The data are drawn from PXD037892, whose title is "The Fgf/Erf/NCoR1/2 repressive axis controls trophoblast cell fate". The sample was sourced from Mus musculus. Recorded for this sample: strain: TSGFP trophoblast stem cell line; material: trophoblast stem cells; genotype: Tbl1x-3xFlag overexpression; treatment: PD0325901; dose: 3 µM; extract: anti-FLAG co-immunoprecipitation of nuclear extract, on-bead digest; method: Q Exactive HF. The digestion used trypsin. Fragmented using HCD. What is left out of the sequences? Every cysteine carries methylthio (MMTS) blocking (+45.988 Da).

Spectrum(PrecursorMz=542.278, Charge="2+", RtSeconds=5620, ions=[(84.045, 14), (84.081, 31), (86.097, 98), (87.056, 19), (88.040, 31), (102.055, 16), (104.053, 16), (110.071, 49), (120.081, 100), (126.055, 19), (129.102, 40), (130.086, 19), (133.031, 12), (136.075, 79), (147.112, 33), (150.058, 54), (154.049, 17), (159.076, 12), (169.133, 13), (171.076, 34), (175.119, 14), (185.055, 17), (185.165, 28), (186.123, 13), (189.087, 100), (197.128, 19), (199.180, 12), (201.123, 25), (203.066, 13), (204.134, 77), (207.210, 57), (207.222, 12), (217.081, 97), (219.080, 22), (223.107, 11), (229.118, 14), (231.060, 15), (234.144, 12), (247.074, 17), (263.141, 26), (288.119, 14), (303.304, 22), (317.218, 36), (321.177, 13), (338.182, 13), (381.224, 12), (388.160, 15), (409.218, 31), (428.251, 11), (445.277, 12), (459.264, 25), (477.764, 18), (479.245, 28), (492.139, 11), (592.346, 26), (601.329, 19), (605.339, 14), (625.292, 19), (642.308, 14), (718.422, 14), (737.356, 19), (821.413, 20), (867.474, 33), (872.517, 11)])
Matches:
* SEASLHPVLM (secure)
PTMs: none | Chemical formula: C47H78N12O15S | Calculated mass: 1082.5430 Da | Intensity explained: 36% | Cleavages seen: 5 of 9 | Protein match: Actin-like protein 6A (Actl6a, Q9Z2N8) | Species: Mus musculus | Cleavage: one end was not made by the enzyme
Annotation:
189.087: a2+
86.097: immonium L/I
217.081: b2+
150.058: y1+
110.071: immonium H
867.474: y8+
409.218: int(ASLH)
263.141: y2+
459.264: y4+
821.413: b8+
625.292: b6+
104.053: immonium M
102.055: immonium E
84.045: immonium E-H2O
288.119: b3+
338.182: int(SLH)